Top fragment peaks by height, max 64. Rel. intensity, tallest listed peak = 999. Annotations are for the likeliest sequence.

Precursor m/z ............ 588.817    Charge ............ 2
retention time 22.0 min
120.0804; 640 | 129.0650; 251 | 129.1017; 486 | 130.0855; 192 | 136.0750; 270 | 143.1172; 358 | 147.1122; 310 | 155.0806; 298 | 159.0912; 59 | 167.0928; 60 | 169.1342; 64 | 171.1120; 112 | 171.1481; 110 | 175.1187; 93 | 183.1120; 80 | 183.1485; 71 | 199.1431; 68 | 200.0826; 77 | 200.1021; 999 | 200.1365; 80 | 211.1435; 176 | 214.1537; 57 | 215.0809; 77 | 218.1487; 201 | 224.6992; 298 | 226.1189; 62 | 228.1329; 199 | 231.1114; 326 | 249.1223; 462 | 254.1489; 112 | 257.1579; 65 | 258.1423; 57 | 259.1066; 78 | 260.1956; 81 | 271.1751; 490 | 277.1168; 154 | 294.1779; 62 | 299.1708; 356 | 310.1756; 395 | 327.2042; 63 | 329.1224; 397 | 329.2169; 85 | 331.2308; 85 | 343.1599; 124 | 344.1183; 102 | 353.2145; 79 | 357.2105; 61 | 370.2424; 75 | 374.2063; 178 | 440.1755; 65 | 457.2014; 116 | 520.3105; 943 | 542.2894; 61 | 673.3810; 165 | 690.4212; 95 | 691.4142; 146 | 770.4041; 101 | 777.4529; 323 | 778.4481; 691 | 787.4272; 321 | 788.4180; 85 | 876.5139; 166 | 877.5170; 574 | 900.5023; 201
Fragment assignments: y1 147.1122; y2 218.1487; y3 331.2308; y6 673.3810; y7 787.4272; y8 900.5023; b2 277.1168; y1-H2O 129.1017; y1-NH3 130.0855; y2-H2O 200.1365; y7-NH3 770.4041; b2-H2O 259.1066; a2 249.1223; int. GD(+57.02)L 343.1599; int. NGD(+57.02) 344.1183; int. LNGD(+57.02) 457.2014; immonium F 120.0804
First choice: EFLNGD(+57.02)LIAK
Match confidence: more likely than not, 70%
Could also be: none of these (less likely, 30%)
Measured neutral mass: 1175.619 Da

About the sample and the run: The sample originates from Arabidopsis thaliana. The sample: material: anthers; time: flower stage 12-15; extract: immunoprecipitate. The protease used was trypsin. The peptide ions were fragmented by HCD; the mass spectrometer was LTQ.